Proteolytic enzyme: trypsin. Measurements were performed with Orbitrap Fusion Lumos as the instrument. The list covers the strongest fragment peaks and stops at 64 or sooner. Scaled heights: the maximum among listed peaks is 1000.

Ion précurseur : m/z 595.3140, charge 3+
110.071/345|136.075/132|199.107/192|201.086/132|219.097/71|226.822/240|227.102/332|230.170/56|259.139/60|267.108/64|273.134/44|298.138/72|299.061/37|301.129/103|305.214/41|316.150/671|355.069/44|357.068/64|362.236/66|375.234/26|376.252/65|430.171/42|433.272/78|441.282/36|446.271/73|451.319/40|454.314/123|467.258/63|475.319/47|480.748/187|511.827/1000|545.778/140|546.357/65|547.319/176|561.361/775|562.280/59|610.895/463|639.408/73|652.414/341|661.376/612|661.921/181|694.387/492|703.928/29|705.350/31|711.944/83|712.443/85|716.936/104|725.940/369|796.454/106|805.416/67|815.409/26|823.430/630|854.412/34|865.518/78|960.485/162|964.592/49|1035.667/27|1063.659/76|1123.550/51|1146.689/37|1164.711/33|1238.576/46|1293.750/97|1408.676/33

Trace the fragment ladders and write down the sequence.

For the precursor at m/z 595.3140 in charge state 3+, the neutral mass is 1782.920 Da.

Beginning at water plus a proton (19.018), read the y ions from the C-terminus:
y(n) 375.234: +356.216 = an unresolved gap
y(n) 446.271: +71.037 = A
y(n) 547.319: +101.048 = T
y(n) 694.387: +147.068 = F
y(n) 823.430: +129.043 = E
y(n) 960.485: +137.055 = H
y(n) 1123.550: +163.065 = Y
y(n) 1238.576: +115.026 = D
y(n) 1408.676: +170.100 = perhaps A + V, or G + L/I (order unknown)
From the final y ion to the whole peptide (MH+): 375.25 = A with the terminal +304.21

b ladder as read from the N-terminus, with a proton (1.007) as the base:
b1 376.252: +375.245 = A with the terminal +304.21
b2 433.272: +57.020 = G
b3 546.357: +113.085 = L/I
b4 661.376: +115.019 = D

The steps fix (+304.21)-AGLDYHEFTA<gap 356.216>, where a mass stands for residues that they leave open. L = Leu or Ile.

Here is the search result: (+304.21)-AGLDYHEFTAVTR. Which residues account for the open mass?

356.216 = VTR (calculated 356.217)
Peptide mass: 1782.923 Da (calculated).

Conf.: firm, 99%
Fragment ions: y3+ = 375.234, y4+ = 446.271, y5+ = 547.319, y6+ = 694.387, y7+ = 823.430, y8+ = 960.485, y8++ = 480.748, y9+ = 1123.550, y9++ = 562.280, y10+ = 1238.576, y12+ = 1408.676, b1+ = 376.252, b2+ = 433.272, b3+ = 546.357, b4+ = 661.376, b7++ = 545.778, b10++ = 705.350, b12++ = 805.416, y2-NH3+ = 259.139, int. YHE = 430.171, immonium H = 110.071, immonium Y = 136.075, cleaved tag = 305.214